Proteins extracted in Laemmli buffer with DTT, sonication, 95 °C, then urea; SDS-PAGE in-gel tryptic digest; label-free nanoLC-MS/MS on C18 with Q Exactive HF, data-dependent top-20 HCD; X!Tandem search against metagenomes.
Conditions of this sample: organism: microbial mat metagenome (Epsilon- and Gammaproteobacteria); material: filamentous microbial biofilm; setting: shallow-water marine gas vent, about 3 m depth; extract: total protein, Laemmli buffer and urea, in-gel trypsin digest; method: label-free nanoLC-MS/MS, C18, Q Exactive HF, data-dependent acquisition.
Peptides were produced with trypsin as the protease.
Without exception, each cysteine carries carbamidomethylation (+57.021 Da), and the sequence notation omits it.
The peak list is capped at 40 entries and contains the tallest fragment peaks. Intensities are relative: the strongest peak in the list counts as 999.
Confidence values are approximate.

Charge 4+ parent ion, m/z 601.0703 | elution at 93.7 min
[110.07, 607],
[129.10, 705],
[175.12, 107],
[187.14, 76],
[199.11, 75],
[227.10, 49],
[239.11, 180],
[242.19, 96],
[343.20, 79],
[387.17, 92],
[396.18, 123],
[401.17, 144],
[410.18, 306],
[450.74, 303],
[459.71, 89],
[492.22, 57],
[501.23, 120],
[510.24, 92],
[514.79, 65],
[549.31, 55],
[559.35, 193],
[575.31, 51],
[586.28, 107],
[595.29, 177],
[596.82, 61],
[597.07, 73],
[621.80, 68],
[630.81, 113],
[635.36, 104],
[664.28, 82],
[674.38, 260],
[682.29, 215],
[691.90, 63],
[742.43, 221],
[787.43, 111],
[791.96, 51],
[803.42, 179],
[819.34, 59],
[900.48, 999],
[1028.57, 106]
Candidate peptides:
1. HTGTGGGNHVTIGALKPEN(deam)SALLR (0.99)
Chemical formula: C102H169N33O34; Precursor mass error: +0.5 ppm; Order not shown by the fragments: H1-T2, G3-N8, S20-L23
Peak identities:
[110.07, 607] = H immonium,
[129.10, 705] = n/a,
[175.12, 107] = y1,
[187.14, 76] = n/a,
[199.11, 75] = int(PE-CO),
[227.10, 49] = int(PE),
[239.11, 180] = b2,
[242.19, 96] = int(LK),
[343.20, 79] = int(TIGA),
[387.17, 92] = n/a,
[396.18, 123] = n/a,
[401.17, 144] = b9-H2O^2,
[410.18, 306] = b9^2,
[450.74, 303] = y8^2,
[459.71, 89] = b10^2,
[492.22, 57] = n/a,
[501.23, 120] = b11-H2O^2,
[510.24, 92] = b11^2,
[514.79, 65] = y9^2,
[549.31, 55] = n/a,
[559.35, 193] = y5,
[575.31, 51] = n/a,
[586.28, 107] = b13-H2O^2,
[595.29, 177] = b13^2,
[596.82, 61] = n/a,
[597.07, 73] = n/a,
[621.80, 68] = b14-H2O^2,
[630.81, 113] = b14^2,
[635.36, 104] = y12^2,
[664.28, 82] = b8-H2O,
[674.38, 260] = y6,
[682.29, 215] = b8,
[691.90, 63] = y13^2,
[742.43, 221] = y14^2,
[787.43, 111] = n/a,
[791.96, 51] = y15^2,
[803.42, 179] = y7,
[819.34, 59] = b9,
[900.48, 999] = y8,
[1028.57, 106] = y9